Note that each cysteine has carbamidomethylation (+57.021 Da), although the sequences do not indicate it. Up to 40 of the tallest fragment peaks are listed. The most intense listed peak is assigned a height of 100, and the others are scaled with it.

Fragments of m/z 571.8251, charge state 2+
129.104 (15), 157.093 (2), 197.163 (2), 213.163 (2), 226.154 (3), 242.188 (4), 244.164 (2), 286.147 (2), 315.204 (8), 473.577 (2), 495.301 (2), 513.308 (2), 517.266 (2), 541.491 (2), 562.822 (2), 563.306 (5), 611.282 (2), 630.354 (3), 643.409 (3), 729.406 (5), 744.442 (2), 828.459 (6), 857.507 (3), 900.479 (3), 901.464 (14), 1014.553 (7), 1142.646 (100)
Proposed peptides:
1. KIGDVISDAPK (confidence 0.99)
PTMs: none | Formula: C50H87N13O17 | Precursor mass error: +1.2 ppm | Observed mass: 1141.636 Da | Residues whose order the peaks leave open: G3-D4, S7-D8, P10-K11
Fragment matches:
y2	244.164
y3	315.204
y5	517.266
y6	630.354
y7	729.406
y9	901.464
y10	1014.553
b2	242.188
b5	513.308
b8	828.459
y1-H2O	129.104
b5-H2O	495.301
prec-H2O^2	562.822
prec-NH3^2	563.306
prec	1142.646

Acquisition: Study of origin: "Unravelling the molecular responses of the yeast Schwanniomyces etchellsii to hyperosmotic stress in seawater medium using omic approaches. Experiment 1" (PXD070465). Conditions of this sample: organism: Schwanniomyces etchellsii; strain: CECT 11406; material: yeast cells. Cleavage enzyme: trypsin. MS instrument: TripleTOF 6600+.